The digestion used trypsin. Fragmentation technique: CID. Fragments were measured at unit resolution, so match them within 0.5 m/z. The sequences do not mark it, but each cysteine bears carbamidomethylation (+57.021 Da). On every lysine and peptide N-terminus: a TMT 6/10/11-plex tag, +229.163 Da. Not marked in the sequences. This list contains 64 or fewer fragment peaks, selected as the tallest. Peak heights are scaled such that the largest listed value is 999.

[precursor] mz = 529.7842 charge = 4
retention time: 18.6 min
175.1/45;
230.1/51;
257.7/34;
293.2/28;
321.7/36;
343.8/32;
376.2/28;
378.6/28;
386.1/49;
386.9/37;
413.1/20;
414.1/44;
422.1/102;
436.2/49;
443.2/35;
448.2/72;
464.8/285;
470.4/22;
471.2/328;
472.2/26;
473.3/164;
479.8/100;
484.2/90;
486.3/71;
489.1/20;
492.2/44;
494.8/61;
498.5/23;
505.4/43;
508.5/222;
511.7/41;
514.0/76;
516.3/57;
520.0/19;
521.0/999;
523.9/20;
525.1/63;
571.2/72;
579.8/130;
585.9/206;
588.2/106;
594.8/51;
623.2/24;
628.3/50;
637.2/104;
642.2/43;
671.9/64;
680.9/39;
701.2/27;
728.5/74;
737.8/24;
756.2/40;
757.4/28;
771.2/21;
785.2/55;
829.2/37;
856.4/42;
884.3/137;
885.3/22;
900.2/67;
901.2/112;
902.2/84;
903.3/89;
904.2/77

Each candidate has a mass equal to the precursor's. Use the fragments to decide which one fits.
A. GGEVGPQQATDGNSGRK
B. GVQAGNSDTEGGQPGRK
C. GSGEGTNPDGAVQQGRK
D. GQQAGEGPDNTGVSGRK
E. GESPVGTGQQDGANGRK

B, GVQAGNSDTEGGQPGRK. How many b and y ions match? 5 for A, 15 for B, 4 for C, 3 for D and 4 for E.

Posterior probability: 99%
Explained peaks: 471.2 -> b(8)-H2O++, 464.8 -> y(7)++, 585.9 -> b(10)-H2O++, 579.8 -> y(9)++, 637.2 -> y(10)++, 422.1 -> b(7)++, 479.8 -> b(8)++, 386.1 -> b(2), 680.9 -> y(11)++, 376.2 -> y(1)